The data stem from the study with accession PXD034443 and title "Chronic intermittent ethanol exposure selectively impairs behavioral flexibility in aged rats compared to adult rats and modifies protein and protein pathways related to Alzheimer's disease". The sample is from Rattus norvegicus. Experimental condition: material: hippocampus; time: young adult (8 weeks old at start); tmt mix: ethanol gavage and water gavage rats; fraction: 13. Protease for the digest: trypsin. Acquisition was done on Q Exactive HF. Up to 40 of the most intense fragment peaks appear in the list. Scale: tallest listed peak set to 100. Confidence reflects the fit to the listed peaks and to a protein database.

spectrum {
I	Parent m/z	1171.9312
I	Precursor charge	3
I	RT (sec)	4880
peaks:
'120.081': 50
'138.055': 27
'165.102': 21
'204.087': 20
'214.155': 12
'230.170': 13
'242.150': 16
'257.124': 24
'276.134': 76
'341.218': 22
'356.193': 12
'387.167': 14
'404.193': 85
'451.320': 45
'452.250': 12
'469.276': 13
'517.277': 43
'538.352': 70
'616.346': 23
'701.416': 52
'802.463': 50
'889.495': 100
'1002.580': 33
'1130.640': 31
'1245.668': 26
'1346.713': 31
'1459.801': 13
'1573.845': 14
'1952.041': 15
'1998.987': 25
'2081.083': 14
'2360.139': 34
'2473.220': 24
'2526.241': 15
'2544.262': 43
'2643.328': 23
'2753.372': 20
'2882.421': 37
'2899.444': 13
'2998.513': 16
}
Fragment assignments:
y1 451.320
y2 538.352
y3 701.416
y4 802.463
y5 889.495
y6 1002.580
y7 1130.640
y8 1245.668
y9 1346.713
y10 1459.801
y11 1573.845
y14 1998.987
b2 276.134
b3 404.193
b4 517.277
b5 616.346
y20-NH3 2526.241
y22-NH3 2753.372
b3-NH3 387.167
int(QL-CO) 214.155
int(QL) 242.150
int(QQ) 257.124
int(QLV) 341.218
int(VQQ) 356.193
int(QQLV) 469.276
imm(F) 120.081
Proposed sequence: FQQLVQQVALGTMAHC[Carbamidomethyl]QNLTDQLSTYSK[TMTpro]
Conf.: very high
Precursor mass error: +0.0 ppm
Bonds covered: 16 of 27
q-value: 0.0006
Source protein: Elongation factor Ts, mitochondrial (Tsfm, Q9QYU2)
Taxon: Rattus norvegicus
Measured neutral mass: 3512.772 Da